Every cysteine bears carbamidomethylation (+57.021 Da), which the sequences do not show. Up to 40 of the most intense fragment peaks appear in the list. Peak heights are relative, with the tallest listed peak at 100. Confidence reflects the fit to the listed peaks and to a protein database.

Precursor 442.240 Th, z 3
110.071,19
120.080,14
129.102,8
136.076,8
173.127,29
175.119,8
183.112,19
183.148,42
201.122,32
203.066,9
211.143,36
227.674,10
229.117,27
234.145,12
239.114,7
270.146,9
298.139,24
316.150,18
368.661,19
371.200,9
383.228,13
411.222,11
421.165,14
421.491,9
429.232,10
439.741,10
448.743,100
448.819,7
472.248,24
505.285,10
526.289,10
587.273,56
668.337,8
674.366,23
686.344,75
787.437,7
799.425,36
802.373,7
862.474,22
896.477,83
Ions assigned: 234.145 is y2 +SK, 371.200 is y3 +H, 472.248 is y4 +T, 587.273 is y5 +D, 686.344 is y6 +V, 799.425 is y7 +L, 896.477 is y8 +P, 448.743 is y8 2+, 505.285 is y9 2+ +L, 229.117 is b2 +LD, 316.150 is b3 +S, 429.232 is b4 +L, 526.289 is b5 +P, 129.102 is y1-H2O, 668.337 is y6-H2O, 439.741 is y8-H2O 2+, 298.139 is b3-H2O, 411.222 is b4-H2O, 201.122 is a2, 183.148 is internal LP-CO, 203.066 is internal DS, 211.143 is internal LP, 239.114 is internal TH, 110.071 is imm. H
Sequence: LDSLPLVDTHSK, probability 99%
PTMs: none; Chemical formula: C58H97N15O20; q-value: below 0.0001; Organism: Homo sapiens; Measured neutral mass: 1323.698 Da; Cleavage: one end was not made by the enzyme; Order taken from the database: L1-D2, S11-K12

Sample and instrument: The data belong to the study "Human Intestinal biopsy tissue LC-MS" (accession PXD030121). Taxon: Homo sapiens. Conditions of this sample: material: colon biopsy tissue; clinical group: severe ulcerative colitis; treatment: none (no infliximab history). Digestion: trypsin. Which instrument and fragmentation? Orbitrap Exploris 480 and HCD.